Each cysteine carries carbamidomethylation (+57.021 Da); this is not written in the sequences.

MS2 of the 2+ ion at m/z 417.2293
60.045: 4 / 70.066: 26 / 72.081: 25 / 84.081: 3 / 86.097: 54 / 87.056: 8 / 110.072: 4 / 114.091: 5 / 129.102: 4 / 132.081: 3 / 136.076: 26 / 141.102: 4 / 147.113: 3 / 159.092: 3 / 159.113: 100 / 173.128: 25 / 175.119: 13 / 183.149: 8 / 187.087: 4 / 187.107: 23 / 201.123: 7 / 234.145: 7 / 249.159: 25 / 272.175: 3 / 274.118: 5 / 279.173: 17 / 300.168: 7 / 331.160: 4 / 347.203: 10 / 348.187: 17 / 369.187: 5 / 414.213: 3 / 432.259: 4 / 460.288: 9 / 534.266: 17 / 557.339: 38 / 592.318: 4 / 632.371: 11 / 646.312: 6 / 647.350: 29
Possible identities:
1. SVLWNSK [99%]
PTMs: none | Cleavages seen: 5 of 6 | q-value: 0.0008 | Protein's organism: Amycolatopsis mediterranei | Observed mass: 832.444 Da
Peak assignments: 60.045 a1; 72.081 imm. V; 84.081 imm. K-NH3; 86.097 imm. L/I; 87.056 imm. N; 129.102 y1-H2O; 147.113 y1; 159.092 imm. W; 159.113 a2; 187.107 b2; 234.145 y2; 272.175 LW-CO internal; 300.168 LW internal; 331.160 y3-NH3; 348.187 y3; 414.213 LWN internal; 534.266 y4; 647.350 y5

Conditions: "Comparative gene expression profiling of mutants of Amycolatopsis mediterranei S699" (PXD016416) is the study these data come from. The sample under study is from Amycolatopsis mediterranei S699. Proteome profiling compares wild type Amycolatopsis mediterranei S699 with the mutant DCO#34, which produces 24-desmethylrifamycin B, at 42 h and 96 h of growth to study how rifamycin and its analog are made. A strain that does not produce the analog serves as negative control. The proteins were cleaved with trypsin. For these measurements the instrument was Q Exactive.